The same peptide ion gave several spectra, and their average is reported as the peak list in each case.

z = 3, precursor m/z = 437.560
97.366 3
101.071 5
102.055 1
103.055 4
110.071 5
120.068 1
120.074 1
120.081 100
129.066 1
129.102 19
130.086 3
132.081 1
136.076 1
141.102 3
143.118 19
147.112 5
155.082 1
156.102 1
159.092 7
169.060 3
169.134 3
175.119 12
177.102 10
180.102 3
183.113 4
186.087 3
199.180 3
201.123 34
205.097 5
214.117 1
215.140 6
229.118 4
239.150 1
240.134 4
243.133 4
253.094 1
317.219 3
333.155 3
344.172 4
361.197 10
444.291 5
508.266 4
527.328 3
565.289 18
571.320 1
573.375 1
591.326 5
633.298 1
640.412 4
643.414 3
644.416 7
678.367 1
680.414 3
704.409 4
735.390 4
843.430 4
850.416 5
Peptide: FGQKN(+0.98)GLGFWR
Confidence in the match: firm
Formula: C62H87N17O15; Calculated mass: 1309.6568 Da; Cleavages seen: 9 of 10; Order not shown by the fragments: F1-G2
Peak labels:
- Q immonium, 101.071
- F immonium, 120.081
- W immonium, 159.092
- y1, 175.119
- a2, 177.102
- GQ internal, 186.087
- b2, 205.097
- b3, 333.155
- y2-17, 344.172
- y2, 361.197
- y3, 508.266
- y4, 565.289
- b6, 633.298
- y5, 678.367
- y6, 735.390
- y7, 850.416

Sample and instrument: The sample was prepared from Escherichia coli. How were the ions fragmented? By HCD.